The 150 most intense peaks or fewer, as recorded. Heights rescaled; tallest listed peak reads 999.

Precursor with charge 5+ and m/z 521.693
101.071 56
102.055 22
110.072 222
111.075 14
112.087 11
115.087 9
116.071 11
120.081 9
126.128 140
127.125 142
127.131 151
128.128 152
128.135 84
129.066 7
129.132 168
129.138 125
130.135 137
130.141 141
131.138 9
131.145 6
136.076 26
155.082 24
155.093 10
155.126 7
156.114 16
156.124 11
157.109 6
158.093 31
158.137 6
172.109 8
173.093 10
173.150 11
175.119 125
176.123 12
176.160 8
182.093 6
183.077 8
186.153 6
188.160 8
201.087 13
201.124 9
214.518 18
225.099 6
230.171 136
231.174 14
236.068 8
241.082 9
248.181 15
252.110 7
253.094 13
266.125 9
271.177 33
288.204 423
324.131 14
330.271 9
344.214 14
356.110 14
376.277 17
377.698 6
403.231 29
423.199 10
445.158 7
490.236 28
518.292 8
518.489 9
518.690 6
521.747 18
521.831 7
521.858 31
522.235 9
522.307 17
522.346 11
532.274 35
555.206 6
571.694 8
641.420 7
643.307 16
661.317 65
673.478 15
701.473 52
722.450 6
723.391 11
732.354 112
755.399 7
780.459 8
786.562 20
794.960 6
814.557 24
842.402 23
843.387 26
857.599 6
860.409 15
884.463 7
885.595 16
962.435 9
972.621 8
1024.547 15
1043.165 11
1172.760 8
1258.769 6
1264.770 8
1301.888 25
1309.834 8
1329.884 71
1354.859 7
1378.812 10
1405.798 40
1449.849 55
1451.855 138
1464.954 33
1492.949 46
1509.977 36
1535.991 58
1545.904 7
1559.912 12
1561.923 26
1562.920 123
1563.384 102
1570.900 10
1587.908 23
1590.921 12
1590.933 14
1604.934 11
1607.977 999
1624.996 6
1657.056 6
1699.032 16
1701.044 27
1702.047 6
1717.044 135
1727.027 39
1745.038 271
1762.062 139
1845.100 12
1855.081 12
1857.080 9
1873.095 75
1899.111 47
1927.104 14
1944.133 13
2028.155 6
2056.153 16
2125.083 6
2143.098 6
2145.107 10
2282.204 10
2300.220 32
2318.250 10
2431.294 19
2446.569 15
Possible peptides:
#1 (+229.16)-NK(+229.16)IASK(+229.16)YDHQAEEDLR (confidence 0.99)
Cleavages seen: 15 of 15
Protein: Calponin-3 (CNN3, Q15417)
Neutral mass: 2603.429 Da
Order not shown by the fragments: none
Marked peaks:
- 101.071: immonium Q
- 102.055: immonium E
- 110.072: immonium H
- 111.075: immonium H M+1
- 112.087: immonium R-NH3
- 126.128: reporter ion
- 127.125: reporter ion
- 127.131: reporter ion
- 128.128: reporter ion
- 128.135: reporter ion
- 129.132: reporter ion
- 129.138: reporter ion
- 130.135: reporter ion
- 130.141: reporter ion
- 131.138: reporter ion
- 131.145: reporter ion
- 136.076: immonium Y
- 157.109: y1-H2O+
- 158.093: y1-NH3+
- 173.093: AE-CO internal
- 175.119: y1+
- 176.123: y1+ M+1
- 183.077: AE-H2O internal
- 201.087: AE internal
- 225.099: DH-CO internal
- 230.171: intact tag
- 231.174: intact tag M+1
- 253.094: DH internal
- 266.125: HQ internal
- 271.177: y2-NH3+
- 288.204: y2+
- 344.214: b1+
- 403.231: y3+
- 445.158: AEED internal
- 490.236: y8-H2O++
- 518.292: precursor-NH3^5
- 518.489: precursor-NH3^5 M+1
- 518.690: precursor-NH3^5 M+2
- 532.274: y4+
- 643.307: y5-H2O+
- 661.317: y5+
- 673.478: a2+
- 701.473: b2+
- 723.391: SK(+229.16)YD internal
- 732.354: y6+
- 786.562: a3+
- 814.557: b3+
- 842.402: y7-H2O+
- 843.387: y7-NH3+
- 857.599: a4+
- 860.409: y7+
- 885.595: b4+
- 972.621: b5+
- 1301.888: a6+
- 1329.884: b6+
- 1464.954: a7+
- 1492.949: b7+
- 1607.977: b8+
- 1717.044: a9+
- 1727.027: b9-H2O+
- 1745.038: b9+
- 1845.100: a10+
- 1855.081: b10-H2O+
- 1873.095: b10+
- 1927.104: b11-NH3+
- 1944.133: b11+
- 2056.153: b12-NH3+
- 2300.220: b14-NH3+

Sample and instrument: The sample comes from Homo sapiens. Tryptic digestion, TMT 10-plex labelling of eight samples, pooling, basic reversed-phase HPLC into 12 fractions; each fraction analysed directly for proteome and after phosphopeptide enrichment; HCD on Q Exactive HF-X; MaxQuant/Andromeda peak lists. Sample details: strain: iPSC line with NKX2-1 GFP and SFTPC tdTomato reporters; material: iPSC-derived alveolar epithelial type 2 cells; genotype: doxycycline-inducible KRAS G12D in AAVS1; extract: whole proteome; tmt mix: doxycycline vs vehicle. Digestion protease: trypsin. Instrument of acquisition: Q Exactive HF-X. The peak lists were processed by MaxQuant, which moves fragments of known charge to their 1+ m/z.